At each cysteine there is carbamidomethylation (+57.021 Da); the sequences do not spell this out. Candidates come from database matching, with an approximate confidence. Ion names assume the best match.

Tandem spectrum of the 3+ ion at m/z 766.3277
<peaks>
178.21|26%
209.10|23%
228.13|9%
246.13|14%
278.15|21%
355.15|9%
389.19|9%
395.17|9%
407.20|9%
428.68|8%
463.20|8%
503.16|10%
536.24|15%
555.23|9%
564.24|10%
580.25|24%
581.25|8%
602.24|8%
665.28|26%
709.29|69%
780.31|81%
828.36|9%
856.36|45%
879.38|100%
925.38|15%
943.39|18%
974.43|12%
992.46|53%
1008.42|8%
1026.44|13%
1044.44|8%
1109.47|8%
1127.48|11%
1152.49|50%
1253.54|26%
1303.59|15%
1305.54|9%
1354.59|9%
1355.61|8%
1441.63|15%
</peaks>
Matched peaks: y2 278.15, y3 407.20, y4 536.24, y5 665.28, y6 780.31, y7 879.38, y8 992.46, y9 1152.49, y10 1253.54, y11 1354.59, y12 1441.63, b2 209.10, b4 395.17, b6 580.25, b7 709.29, b7^2 355.15, b8 856.36, b8^2 428.68, b9 943.39, b10 1044.44, y3-18 389.19, b9-18 925.38, b9-18^2 463.20, b10-18 1026.44, b11-18 1127.48, b11-18^2 564.24, a8 828.36, internal-DEEE 503.16
Proposed peptide: AHGEGQEFSTTCLVDEEEMK [very high]
Elemental formula: C94H145N25O38S2 | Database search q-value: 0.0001 | Observed mass: 2295.961 Da

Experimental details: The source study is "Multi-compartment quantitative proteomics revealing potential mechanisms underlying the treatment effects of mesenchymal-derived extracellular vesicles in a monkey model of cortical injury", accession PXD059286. The biological source of the sample is Macaca mulatta. Recorded for this sample: material: depleted plasma; health: cortical injury of primary motor cortex; time: 14 days after injury (before second infusion). Protease for the digest: trypsin. Fragmentation: HCD; instrument: Orbitrap Fusion Lumos.